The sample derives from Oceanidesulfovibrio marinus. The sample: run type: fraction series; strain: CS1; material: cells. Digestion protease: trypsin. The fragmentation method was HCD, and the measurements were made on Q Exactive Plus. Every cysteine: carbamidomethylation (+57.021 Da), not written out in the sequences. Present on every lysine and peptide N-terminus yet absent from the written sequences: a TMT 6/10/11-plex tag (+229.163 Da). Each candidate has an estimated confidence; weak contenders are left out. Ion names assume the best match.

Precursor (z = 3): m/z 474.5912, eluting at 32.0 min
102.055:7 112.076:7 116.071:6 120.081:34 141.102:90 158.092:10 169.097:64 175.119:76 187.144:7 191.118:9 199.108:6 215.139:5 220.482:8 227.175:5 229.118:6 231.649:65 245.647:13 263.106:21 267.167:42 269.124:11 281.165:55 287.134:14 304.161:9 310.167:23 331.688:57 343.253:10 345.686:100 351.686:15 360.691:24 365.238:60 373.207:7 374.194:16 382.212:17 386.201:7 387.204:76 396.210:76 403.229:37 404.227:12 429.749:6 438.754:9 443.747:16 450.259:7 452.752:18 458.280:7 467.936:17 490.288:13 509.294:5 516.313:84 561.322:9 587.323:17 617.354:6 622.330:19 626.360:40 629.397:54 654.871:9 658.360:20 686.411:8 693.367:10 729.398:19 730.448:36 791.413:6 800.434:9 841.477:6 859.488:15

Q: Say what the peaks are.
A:
| m/z | ion |
|---|---|
| 175.119 | y1 |
| 404.227 | y3 |
| 622.330 | y5 |
| 693.367 | y6 |
| 343.253 | b1 |
| 458.280 | b2 |
| 587.323 | b3 |
| 658.360 | b4 |
| 729.398 | b5 |
| 800.434 | b6 |
| 158.092 | y1-17 |
| 374.194 | y7-17^2+ |
| 102.055 | imm(E) |
| 120.081 | imm(F) |

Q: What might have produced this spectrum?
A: IDEAAAFAQTR, confident, 99%

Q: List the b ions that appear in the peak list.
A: b1, b2, b3, b4, b5 and b6.

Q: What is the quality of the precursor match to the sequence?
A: Against the calculated m/z of 474.5911, the error is +0.3 ppm.

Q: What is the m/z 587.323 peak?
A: At m/z 587.323 the ion is b3, which denotes the first 3 residues (IDE), charge 1+.